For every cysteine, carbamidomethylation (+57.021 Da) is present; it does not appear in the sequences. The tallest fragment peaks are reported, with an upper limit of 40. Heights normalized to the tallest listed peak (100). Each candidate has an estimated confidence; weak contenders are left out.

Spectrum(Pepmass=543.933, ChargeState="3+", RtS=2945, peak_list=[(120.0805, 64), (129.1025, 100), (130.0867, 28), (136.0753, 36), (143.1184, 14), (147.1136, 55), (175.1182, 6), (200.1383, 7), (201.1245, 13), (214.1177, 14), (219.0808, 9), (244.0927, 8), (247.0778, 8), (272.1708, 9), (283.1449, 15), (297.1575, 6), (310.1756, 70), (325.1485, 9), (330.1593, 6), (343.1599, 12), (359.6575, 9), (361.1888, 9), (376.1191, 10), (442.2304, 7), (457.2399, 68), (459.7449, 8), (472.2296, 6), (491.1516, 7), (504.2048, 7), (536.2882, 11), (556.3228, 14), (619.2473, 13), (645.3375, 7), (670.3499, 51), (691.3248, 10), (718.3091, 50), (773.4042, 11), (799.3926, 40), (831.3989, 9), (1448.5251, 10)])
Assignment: VKDMEDLENVFYK [confident]
Formula: C73H112N16O24S
Share of listed intensity explained: 77%
Backbone bonds with an ion: 7 of 12
Measured neutral mass: 1628.777 Da
Residues the ladder does not order: V1-D6
Fragment ions: imm F 120.0805 | y1-H2O 129.1025 | y1-NH3 130.0867 | imm Y 136.0753 | y1 147.1136 | int NV 214.1177 | int EN 244.0927 | y2 310.1756 | int ENV-H2O 325.1485 | int ENV 343.1599 | b6++ 359.6575 | int NVF 361.1888 | int DME 376.1191 | y3 457.2399 | y4 556.3228 | y5 670.3499 | b6 718.3091 | y6 799.3926 | b7 831.3989

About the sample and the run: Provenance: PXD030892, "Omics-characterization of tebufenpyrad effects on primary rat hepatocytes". The sample was sourced from Rattus norvegicus. The sample: treatment: vehicle (DMSO); dose: 0 µM (1% DMSO); time: 24 h. The protease here was trypsin. The mass spectrometer used for acquisition was Q Exactive.